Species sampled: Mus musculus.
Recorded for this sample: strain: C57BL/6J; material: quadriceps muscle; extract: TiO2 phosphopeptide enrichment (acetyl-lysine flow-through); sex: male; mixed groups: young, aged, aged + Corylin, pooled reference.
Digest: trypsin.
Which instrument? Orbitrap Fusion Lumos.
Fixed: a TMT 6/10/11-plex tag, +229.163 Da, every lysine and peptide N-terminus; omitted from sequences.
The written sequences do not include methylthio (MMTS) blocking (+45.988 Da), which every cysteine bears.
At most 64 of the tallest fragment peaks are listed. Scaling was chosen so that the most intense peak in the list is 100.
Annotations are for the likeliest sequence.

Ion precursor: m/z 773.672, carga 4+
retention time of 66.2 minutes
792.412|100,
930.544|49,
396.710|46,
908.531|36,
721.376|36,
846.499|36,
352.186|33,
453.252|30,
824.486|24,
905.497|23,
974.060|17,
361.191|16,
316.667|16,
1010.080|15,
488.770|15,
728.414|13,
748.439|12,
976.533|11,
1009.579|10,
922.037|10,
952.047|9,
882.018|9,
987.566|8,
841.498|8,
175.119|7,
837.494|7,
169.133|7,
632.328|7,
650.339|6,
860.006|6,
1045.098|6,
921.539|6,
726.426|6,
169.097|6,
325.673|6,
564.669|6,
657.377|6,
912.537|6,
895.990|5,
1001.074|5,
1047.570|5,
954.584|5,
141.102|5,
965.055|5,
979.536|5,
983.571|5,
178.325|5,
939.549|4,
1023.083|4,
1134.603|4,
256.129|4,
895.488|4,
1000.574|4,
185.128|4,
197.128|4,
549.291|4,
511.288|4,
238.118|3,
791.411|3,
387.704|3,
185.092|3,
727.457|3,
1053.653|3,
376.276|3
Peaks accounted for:
| m/z | ion |
|---|---|
| 141.102 | internal PA-CO |
| 169.097 | internal PA |
| 169.133 | internal PV-CO |
| 175.119 | y1 |
| 185.092 | internal SP |
| 185.128 | internal AL |
| 197.128 | internal PV |
| 238.118 | y5^3 |
| 256.129 | internal ASP |
| 511.288 | internal PVSNL |
| 549.291 | b3 |
| 632.328 | b4-H2O |
| 650.339 | b4 |
| 657.377 | b5-CH4SO |
| 721.376 | b5 |
| 727.457 | y6-H3PO4 |
| 728.414 | b6-CH4SO |
| 748.439 | y13-H3PO4^2 |
| 792.412 | b6 |
| 841.498 | b7-CH4SO |
| 846.499 | y15-H3PO4^2 |
| 882.018 | y16-H3PO4^2 |
| 895.488 | y15^2 |
| 895.990 | y15^2 M+1 |
| 905.497 | b7 |
| 912.537 | b8-CH4SO |
| 930.544 | y17-H3PO4^2 |
| 954.584 | y8-H3PO4 |
| 974.060 | y18-H3PO4^2 |
| 976.533 | b8 |
| 979.536 | y17^2 |
| 983.571 | b9-CH4SO |
| 1009.579 | y19-H3PO4^2 |
| 1010.080 | y19-H3PO4^2 M+1 |
| 1045.098 | y20-H3PO4^2 |
| 1047.570 | b9 |
| 1053.653 | y9-H3PO4 |
| 1134.603 | b10 |
Candidates, best first: {"TM(+15.99)ATAALAASPAPVSNLQVQVLTS(+79.97)LRR": 0.60, "TM(+15.99)ATAALAASPAPVSNLQVQVLT(+79.97)SLRR": 0.35}